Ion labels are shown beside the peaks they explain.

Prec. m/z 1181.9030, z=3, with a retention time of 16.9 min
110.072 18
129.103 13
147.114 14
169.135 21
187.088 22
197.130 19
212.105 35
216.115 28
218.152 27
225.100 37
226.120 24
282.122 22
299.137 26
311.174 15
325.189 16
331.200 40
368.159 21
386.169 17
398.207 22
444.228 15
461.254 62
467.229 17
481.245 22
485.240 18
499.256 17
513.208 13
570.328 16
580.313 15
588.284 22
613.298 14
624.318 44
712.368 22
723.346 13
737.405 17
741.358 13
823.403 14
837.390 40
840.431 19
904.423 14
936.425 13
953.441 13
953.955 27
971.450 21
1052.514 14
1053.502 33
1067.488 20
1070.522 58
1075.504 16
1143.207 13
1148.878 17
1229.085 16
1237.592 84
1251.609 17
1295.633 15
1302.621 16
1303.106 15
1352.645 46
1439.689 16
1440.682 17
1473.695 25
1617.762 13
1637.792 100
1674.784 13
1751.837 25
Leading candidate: unknown
Neutral mass: 3542.687 Da

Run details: Derived from Sus scrofa domesticus. Porcine IPEC-J2 cells overexpressing Flag-tagged BIRC6-236aa were infected with the virus. Lysates were immunoprecipitated with anti-Flag or control IgG in two replicates to identify interacting proteins, and one run analysed BIRC6-236aa peptides. IPEC-J2 cells transfected with Flag-BIRC6-236aa for 48 h, then infected with TGEV at 1 MOI for 12 h. Lysates immunoprecipitated with anti-Flag or IgG on protein A/G agarose, run on SDS-PAGE, trypsin digested, nanoLC-MS/MS on Orbitrap (DDA). Digestion enzyme: trypsin. Instrument and fragmentation method: Orbitrap Fusion Lumos, HCD.